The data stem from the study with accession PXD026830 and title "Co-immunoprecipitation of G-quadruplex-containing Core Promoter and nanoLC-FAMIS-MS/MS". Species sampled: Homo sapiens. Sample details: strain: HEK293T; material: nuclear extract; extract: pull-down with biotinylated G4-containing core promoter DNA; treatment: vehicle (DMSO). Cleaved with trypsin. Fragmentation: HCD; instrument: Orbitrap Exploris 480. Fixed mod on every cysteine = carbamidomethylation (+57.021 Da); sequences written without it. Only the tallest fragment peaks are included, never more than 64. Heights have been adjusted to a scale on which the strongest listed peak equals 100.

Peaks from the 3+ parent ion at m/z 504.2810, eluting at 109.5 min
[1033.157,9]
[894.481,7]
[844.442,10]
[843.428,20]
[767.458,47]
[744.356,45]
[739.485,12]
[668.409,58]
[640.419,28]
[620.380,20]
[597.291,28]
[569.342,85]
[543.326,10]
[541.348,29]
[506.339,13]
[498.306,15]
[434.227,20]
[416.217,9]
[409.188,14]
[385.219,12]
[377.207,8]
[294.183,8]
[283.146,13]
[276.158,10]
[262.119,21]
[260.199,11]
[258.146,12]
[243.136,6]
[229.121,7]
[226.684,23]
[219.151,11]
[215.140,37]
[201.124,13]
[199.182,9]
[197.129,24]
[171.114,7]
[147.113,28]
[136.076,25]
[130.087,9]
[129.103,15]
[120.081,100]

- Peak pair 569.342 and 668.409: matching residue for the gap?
  The difference is 99.067, which corresponds to valine (V), residue mass 99.068.

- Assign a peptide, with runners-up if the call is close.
  RDLLAVVFYGTEK - 99%

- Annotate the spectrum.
  120.081  imm F
129.103  y1-H2O
130.087  y1-NH3
136.076  imm Y
147.113  y1
171.114  internal-AV
201.124  internal-DL-CO
229.121  internal-DL
258.146  y2-H2O
276.158  y2
377.207  y3
385.219  b3
416.217  y4-H2O
434.227  y4
498.306  b4
541.348  a5
569.342  b5
597.291  y5
640.419  a6
668.409  b6
744.356  y6
843.428  y7

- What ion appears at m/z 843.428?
  Identity of m/z 843.428: y7 - the last 7 residues (VFYGTEK), charge 1+.

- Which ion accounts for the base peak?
  Peak m/z 120.081 -> imm F: the immonium ion of phenylalanine.

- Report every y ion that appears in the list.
  y1, y2, y3, y4, y5, y6 and y7.

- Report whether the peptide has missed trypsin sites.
  It contains 1, located after R1.